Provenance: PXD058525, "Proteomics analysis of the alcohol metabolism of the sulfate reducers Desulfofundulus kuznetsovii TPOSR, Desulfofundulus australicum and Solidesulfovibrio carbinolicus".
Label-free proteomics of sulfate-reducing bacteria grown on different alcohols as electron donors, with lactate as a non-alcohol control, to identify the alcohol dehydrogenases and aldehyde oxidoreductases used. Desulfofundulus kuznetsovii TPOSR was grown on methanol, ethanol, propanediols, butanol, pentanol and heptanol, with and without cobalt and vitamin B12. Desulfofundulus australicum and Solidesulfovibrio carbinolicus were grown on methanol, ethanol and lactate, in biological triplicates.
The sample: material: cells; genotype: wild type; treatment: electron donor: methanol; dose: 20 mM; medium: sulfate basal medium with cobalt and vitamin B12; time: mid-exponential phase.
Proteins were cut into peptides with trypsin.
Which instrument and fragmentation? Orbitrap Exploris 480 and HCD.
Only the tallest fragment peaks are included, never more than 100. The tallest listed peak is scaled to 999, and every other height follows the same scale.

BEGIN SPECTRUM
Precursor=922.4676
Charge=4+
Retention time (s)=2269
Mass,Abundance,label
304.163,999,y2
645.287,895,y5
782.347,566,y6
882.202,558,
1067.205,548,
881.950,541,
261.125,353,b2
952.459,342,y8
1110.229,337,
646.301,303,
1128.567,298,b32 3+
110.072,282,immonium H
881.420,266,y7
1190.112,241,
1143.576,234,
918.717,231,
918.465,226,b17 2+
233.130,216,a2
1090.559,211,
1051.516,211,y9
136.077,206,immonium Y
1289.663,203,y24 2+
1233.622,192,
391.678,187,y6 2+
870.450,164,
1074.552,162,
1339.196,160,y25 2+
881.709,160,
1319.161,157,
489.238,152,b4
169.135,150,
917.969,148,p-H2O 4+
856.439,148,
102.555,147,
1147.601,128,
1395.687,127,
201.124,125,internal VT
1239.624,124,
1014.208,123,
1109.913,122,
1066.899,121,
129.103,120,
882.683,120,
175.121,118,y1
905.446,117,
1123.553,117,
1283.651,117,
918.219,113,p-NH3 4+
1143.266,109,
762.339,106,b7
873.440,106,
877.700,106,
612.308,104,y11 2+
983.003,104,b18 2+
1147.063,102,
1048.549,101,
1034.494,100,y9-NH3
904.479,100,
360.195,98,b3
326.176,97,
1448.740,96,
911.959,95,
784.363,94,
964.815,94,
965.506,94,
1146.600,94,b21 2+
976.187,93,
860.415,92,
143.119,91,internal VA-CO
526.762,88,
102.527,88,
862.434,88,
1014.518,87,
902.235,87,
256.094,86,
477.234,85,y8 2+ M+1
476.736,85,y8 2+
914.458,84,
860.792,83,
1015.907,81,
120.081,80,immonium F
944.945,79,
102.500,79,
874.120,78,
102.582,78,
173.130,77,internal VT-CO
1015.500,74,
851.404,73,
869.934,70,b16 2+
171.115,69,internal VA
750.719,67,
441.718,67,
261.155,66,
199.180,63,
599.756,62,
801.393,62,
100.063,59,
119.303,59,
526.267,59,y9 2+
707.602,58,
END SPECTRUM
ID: YPVEGTDTFVTVATTRPETLLGDTAVAVHPEDER
Confidence in the match: 0.99
Monoisotopic mass: 3685.8111 Da | Intensity explained: 45% | Backbone bonds with an ion: 18 of 33 | From protein: Valine--tRNA ligase (valS, A0A4P6HFE9) | Position in protein: 206-239 | Precursor neutral mass: 3685.841 Da | Order not fixed by the main ion series: Y1-P2, G5-D7, T8-F9, T11-R16, T19-L21, G22-D23, T24-A25, P30-D32